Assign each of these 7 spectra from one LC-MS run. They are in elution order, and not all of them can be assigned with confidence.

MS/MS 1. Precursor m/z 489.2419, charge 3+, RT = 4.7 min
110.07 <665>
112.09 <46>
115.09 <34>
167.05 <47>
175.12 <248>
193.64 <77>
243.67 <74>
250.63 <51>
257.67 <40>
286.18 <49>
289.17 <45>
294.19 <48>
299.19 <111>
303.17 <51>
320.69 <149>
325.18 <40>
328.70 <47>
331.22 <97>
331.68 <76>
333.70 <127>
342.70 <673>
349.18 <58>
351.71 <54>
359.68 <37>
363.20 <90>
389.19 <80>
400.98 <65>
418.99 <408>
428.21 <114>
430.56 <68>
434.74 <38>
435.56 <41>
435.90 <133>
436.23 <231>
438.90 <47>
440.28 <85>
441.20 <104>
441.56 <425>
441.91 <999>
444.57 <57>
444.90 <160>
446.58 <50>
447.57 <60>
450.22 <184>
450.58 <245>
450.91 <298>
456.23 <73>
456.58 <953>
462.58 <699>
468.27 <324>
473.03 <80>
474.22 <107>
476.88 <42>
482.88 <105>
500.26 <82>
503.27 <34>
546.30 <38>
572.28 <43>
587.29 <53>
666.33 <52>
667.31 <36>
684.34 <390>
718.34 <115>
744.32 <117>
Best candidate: [TMT6plex]-RQTS[Phospho]PSHSTR, 80%; alternatively [TMT6plex]-RQT[Phospho]SPSHSTR, 20%
Same sequence; the site is what is uncertain.
Annotation (first sequence):
  175.12 y1
  363.20 y3
  500.26 y4
  250.63 y4++
  587.29 y5
  684.34 y6
  193.64 b1++
  257.67 b2++
  666.33 y6-H2O
  667.31 y6-NH3
  299.19 b3-H2O++
  342.70 b4-H3PO4++
  434.74 b6-H3PO4++
  503.27 b7-H3PO4++
  456.58 precursor-H3PO4+++
  110.07 H immonium
  112.09 R-NH3 immonium

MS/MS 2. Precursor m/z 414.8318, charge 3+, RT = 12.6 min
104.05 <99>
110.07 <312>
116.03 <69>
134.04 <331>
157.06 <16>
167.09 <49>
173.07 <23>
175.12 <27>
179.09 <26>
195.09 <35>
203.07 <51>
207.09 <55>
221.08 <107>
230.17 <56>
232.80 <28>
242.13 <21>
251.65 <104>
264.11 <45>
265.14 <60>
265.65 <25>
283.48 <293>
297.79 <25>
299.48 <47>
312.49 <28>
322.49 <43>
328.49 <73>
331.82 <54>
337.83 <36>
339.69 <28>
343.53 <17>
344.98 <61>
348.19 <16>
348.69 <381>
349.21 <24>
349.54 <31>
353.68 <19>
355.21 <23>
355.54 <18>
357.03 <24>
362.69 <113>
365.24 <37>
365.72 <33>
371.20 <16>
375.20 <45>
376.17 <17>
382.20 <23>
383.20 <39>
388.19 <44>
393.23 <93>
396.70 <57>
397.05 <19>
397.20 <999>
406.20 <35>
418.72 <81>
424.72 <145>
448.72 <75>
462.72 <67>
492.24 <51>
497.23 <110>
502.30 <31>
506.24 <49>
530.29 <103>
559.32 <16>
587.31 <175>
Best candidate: [TMT6plex]-YHGHS[Phospho]MSD, 99%
Mass error: -0.3 ppm | Share of listed intensity explained: 54%
Annotation:
  134.04 y1
  221.08 y2
  393.23 b1
  530.29 b2
  265.65 b2++
  587.31 b3
  362.69 b4++
  116.03 y1-H2O
  203.07 y2-H2O
  353.68 b4-H2O++
  397.20 b5-H3PO4++
  462.72 b6-H3PO4++
  506.24 b7-H3PO4++
  365.24 a1
  502.30 a2
  559.32 a3
  167.09 internal HG-CO
  195.09 internal HG
  104.05 M immonium
  110.07 H immonium
  230.17 tag ion

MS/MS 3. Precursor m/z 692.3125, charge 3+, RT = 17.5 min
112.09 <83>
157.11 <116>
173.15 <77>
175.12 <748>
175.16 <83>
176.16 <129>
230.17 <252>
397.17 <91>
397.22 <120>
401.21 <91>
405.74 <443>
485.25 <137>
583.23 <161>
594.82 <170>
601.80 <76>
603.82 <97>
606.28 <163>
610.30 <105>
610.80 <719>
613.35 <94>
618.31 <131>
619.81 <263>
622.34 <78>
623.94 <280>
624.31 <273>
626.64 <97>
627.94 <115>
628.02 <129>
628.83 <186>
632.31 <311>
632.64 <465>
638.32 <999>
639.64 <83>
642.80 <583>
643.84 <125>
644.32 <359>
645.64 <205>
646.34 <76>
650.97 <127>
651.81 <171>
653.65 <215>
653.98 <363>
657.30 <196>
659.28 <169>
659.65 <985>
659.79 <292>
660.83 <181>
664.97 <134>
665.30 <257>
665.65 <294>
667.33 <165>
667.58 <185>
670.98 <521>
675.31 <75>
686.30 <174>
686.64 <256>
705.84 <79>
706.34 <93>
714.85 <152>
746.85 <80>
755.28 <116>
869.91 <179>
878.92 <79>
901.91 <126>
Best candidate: [TMT6plex]-S[Phospho]AN[Deamidated]GDTFM[Oxidation]DRPRPER, 90%
Mass error: +0.7 ppm | Share of listed intensity explained: 37%
Annotation:
  175.12 y1
  401.21 y3
  405.74 y6++
  610.30 y9++
  660.83 y10++
  746.85 y12++
  397.17 b1
  583.23 b3
  755.28 b5
  157.11 y1-H2O
  397.22 y6-NH3++
  628.83 y10-CH4SO++
  714.85 y12-CH4SO++
  485.25 b3-H3PO4
  657.30 b5-H3PO4
  901.91 b14-H3PO4++
  659.65 precursor-H3PO4+++
  670.98 precursor-CH4SO+++
  686.30 precursor-H2O+++
  686.64 precursor-NH3+++
  112.09 R-NH3 immonium
  230.17 tag ion

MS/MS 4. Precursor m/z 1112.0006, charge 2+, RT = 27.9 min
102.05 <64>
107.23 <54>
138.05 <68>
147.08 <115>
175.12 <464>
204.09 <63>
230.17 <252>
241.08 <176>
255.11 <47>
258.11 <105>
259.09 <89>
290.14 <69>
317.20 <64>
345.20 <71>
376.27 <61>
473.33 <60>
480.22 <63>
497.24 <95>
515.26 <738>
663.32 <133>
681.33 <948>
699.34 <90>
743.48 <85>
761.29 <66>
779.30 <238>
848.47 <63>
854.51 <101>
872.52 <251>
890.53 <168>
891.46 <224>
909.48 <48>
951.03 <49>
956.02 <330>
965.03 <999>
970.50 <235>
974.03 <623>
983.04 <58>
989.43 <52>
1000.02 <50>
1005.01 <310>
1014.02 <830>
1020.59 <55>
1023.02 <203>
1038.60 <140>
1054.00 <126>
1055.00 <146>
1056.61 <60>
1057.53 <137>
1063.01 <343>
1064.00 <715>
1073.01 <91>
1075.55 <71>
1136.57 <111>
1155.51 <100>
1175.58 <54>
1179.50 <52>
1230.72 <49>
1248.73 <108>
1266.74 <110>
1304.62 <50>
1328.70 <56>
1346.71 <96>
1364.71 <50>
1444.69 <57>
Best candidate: [TMT6plex]-SS[Phospho]K[TMT6plex]EPS[Phospho]PIPS[Phospho]PGADR, 95%
Mass error: +1.7 ppm | Share of listed intensity explained: 39%
Annotation:
  175.12 y1
  290.14 y2
  515.26 y5
  779.30 y7
  989.43 y9
  317.20 b1
  970.50 b4
  1444.69 b8
  497.24 y5-H2O
  681.33 y7-H3PO4
  761.29 y7-H2O
  891.46 y9-H3PO4
  1155.51 y11-H3PO4
  743.48 b3-H3PO4
  872.52 b4-H3PO4
  1136.57 b6-H3PO4
  1346.71 b8-H3PO4
  1063.01 precursor-H3PO4++
  102.05 E immonium
  230.17 tag ion

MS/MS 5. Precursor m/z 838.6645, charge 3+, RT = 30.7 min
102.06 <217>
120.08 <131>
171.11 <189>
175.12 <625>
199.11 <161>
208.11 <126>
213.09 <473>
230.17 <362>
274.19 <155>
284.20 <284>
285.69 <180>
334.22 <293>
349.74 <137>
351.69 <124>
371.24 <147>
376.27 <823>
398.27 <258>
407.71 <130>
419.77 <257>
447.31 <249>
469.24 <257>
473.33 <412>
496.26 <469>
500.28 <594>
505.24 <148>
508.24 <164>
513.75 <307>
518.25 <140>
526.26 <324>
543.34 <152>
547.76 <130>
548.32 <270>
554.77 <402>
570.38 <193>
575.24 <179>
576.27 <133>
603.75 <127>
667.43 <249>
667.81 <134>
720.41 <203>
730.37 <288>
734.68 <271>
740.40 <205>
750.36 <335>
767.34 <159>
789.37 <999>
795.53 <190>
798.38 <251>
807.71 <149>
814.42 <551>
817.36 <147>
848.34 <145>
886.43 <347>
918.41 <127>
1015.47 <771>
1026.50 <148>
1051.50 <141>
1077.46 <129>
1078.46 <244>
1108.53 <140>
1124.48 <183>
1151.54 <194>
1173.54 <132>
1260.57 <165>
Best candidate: [TMT6plex]-ASLS[Phospho]C[Carbamidomethyl]SS[Phospho]PEGPGFGQS[Phospho]PSHR, 40%; alternatively [TMT6plex]-AS[Phospho]LSC[Carbamidomethyl]SS[Phospho]PEGPGFGQS[Phospho]PSHR, 20%; alternatively [TMT6plex]-ASLSC[Carbamidomethyl]S[Phospho]S[Phospho]PEGPGFGQS[Phospho]PSHR, 15%; alternatively [TMT6plex]-ASLS[Phospho]C[Carbamidomethyl]S[Phospho]SPEGPGFGQS[Phospho]PSHR, 5%
Same sequence; the site is what is uncertain.
Annotation (first sequence):
  175.12 y1
  496.26 y4
  848.34 y7
  575.24 y10++
  603.75 y11++
  750.36 y7-H3PO4
  1051.50 y10-H3PO4
  526.26 y10-H3PO4++
  1108.53 y11-H3PO4
  554.77 y11-H3PO4++
  667.81 y13-H3PO4++
  730.37 b5-H3PO4
  473.33 a3
  102.06 E immonium
  120.08 F immonium
  230.17 tag ion

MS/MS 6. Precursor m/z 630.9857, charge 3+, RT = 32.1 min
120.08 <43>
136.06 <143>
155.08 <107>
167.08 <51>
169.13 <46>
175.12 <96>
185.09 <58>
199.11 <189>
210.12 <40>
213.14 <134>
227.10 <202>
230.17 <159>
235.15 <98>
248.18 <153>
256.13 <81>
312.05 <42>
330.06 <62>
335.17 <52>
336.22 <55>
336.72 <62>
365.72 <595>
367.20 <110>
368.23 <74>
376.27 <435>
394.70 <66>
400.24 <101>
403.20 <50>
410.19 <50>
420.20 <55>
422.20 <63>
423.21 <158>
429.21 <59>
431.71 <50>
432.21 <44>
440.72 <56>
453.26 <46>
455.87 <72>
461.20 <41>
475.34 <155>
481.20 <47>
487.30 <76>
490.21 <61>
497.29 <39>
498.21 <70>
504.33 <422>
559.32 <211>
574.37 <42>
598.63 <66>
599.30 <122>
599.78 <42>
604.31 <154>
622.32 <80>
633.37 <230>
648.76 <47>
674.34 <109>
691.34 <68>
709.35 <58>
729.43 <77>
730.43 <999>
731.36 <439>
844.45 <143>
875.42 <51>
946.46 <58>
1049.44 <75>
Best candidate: [TMT6plex]-ST[Phospho]LAPTS[Phospho]IAVSSPIR as its M+2 isotope, 10%; alternatively [TMT6plex]-ST[Phospho]LAPT[Phospho]SIAVSSPIR as its M+2 isotope, 5%; alternatively [TMT6plex]-S[Phospho]TLAPTS[Phospho]IAVSSPIR as its M+2 isotope, 5%; alternatively [TMT6plex]-S[Phospho]TLAPT[Phospho]SIAVSSPIR as its M+2 isotope, 5%
Same sequence; the site is what is uncertain.
Annotation (first sequence):
  175.12 y1
  559.32 y5
  729.43 y7
  604.31 y11++
  498.21 b2
  368.23 y3-NH3
  400.24 b2-H3PO4
  230.17 tag ion
  730.43 y7 isotope

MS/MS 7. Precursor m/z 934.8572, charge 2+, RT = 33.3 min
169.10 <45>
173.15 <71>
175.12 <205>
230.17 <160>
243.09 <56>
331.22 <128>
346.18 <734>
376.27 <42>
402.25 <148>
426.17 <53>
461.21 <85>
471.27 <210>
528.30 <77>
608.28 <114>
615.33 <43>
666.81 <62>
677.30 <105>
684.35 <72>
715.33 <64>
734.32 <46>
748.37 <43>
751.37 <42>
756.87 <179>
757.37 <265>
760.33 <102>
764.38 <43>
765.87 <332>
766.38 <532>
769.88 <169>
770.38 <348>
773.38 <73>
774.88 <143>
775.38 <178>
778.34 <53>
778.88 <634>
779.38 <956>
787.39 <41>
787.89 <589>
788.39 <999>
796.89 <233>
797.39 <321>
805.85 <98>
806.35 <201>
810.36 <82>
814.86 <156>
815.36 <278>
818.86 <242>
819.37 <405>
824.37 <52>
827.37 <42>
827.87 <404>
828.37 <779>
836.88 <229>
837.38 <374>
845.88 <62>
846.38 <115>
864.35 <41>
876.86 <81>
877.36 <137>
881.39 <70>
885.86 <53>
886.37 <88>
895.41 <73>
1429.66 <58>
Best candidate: [TMT6plex]-TAS[Phospho]GSS[Phospho]ITS[Phospho]FDGNR, 75%; alternatively [TMT6plex]-TASGS[Phospho]S[Phospho]ITS[Phospho]FDGNR, 10%; alternatively [TMT6plex]-TAS[Phospho]GS[Phospho]SITS[Phospho]FDGNR, 5%
Same sequence; the site is what is uncertain.
Annotation (first sequence):
  175.12 y1
  346.18 y3
  461.21 y4
  608.28 y5
  331.22 b1
  402.25 b2
  677.30 y6-H3PO4
  778.34 y7-H3PO4
  471.27 b3-H3PO4
  528.30 b4-H3PO4
  615.33 b5-H3PO4
  895.41 b7-H3PO4
  885.86 precursor-H3PO4++
  230.17 tag ion
  886.37 precursor-H3PO4++ isotope

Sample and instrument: Sample from Danio rerio. The study asks how loss of the fatty acid elongase elovl6 rewires lipid and glucose metabolism in zebrafish liver. Livers of wild-type and elovl6 knockout fish (three fish pooled per sample, three samples per genotype) were analysed by transcriptomics, TMT proteomics and TMT phosphoproteomics. These runs are high-pH fractions of one TMT-labelled, phosphopeptide-enriched pool holding both genotypes. Liver lysis in 8 M urea, trypsin digestion, TMT labelling and pooling, high-pH reverse-phase fractionation into 6 fractions, IMAC phosphopeptide enrichment; nanoLC (EASY-nLC 1000) Q Exactive Plus DDA, HCD. The protease used was trypsin. Fragmentation by HCD; spectra measured on Q Exactive Plus.